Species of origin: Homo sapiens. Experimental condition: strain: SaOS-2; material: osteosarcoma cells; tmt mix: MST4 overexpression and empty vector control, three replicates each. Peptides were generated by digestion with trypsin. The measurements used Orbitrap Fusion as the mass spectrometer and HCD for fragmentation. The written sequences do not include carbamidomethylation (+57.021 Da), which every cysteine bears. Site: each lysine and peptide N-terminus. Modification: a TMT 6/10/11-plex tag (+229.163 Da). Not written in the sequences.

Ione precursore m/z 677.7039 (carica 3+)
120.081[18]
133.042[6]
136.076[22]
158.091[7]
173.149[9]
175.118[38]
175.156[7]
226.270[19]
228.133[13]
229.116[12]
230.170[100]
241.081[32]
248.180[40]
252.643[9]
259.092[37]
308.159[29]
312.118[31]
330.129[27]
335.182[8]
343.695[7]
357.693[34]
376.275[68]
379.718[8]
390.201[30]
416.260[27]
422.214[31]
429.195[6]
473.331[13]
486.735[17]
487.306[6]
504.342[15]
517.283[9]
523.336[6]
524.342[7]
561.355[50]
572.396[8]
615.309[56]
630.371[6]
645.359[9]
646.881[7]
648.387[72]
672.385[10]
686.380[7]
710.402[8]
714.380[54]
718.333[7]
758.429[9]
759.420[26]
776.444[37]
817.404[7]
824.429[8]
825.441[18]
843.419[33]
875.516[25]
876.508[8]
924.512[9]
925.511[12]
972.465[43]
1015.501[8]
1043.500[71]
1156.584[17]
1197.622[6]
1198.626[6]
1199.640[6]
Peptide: CPQVEEAIVQSGQK (99%)
Modified residues: only the fixed ones; Error: +1.3 ppm; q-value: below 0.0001; Protein: Guanine nucleotide-binding protein-like 3 (GNL3, Q9BVP2); Neutral mass: 2030.090 Da
Annotation:
immonium C(cam): 133.042
internal-QV: 228.133
internal-VE: 229.116
intact tag: 230.170
internal-EE-H2O: 241.081
internal-EE: 259.092
internal-EEA-H2O: 312.118
internal-EEA: 330.129
y1: 376.275
y5-H2O²⁺: 379.718
b1: 390.201
internal-VEEA: 429.195
y2-NH3: 487.306
y3: 561.355
b3: 615.309
y4-H2O: 630.371
y4: 648.387
a4: 686.380
b4: 714.380
y5-H2O: 758.429
y5-NH3: 759.420
y5: 776.444
b5: 843.419
y6: 875.516
b6: 972.465
a7: 1015.501
b7: 1043.500
b8: 1156.584